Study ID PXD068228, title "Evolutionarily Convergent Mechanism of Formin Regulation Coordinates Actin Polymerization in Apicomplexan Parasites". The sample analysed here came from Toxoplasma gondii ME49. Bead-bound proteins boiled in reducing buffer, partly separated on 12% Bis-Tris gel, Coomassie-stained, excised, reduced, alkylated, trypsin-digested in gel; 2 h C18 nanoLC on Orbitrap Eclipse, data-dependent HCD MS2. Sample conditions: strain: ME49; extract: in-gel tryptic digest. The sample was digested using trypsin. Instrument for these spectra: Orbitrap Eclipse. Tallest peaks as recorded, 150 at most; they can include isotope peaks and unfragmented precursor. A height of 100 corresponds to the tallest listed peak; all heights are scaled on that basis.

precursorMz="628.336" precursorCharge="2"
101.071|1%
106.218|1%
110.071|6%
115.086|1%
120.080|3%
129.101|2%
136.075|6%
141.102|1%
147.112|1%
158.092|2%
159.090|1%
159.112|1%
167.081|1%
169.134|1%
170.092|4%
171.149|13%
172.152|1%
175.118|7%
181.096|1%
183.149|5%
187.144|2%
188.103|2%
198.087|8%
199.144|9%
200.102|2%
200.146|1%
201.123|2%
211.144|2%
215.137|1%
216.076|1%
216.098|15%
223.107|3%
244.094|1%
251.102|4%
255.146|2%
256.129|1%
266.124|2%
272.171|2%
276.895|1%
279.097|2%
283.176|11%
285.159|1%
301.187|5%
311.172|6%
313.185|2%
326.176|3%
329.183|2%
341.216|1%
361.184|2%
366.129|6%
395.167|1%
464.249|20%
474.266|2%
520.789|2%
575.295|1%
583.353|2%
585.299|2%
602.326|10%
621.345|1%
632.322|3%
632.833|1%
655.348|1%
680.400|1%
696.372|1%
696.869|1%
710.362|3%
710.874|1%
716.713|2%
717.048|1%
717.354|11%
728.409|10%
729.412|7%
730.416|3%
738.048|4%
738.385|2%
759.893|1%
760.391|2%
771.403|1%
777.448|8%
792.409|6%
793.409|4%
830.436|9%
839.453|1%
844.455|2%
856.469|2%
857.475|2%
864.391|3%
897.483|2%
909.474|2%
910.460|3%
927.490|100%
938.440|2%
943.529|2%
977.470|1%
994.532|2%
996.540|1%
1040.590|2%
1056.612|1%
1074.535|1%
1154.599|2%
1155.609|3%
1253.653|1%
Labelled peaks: 927.49 (y8) | 464.25 (y8^2) | 216.10 (b3) | 717.35 (y6) | 602.33 (y5) | 830.44 (y7) | 198.09 (b3-H2O) | 175.12 (y1) | 311.17 (b4-H2O) | 183.15 (internal LP-CO) | 301.19 (a4) | 910.46 (y8-NH3) | 474.27 (y4) | 361.18 (y3) | 187.14 (internal TL-CO) | 909.47 (y8-H2O) | 188.10 (a3) | 585.30 (y5-NH3) | 329.18 (b4) | 158.09 (y1-NH3) | 211.14 (internal LP) | 520.79 (y9^2) | 101.07 (immonium Q) | 244.09 (internal DQ) | 215.14 (internal TL)
Candidate: GGTLPLDQLGER
Confidence: 99%
PTMs: none
Chemical formula: C53H90N16O19
Calculated mass: 1254.6568 Da
Explained intensity: 53%
Bond coverage: 8 of 11
Protein: AP2 domain transcription factor AP2XI-4 (AP2XI4, A0A125YUE1)
Organism: Toxoplasma gondii
Observed mass: 1254.657 Da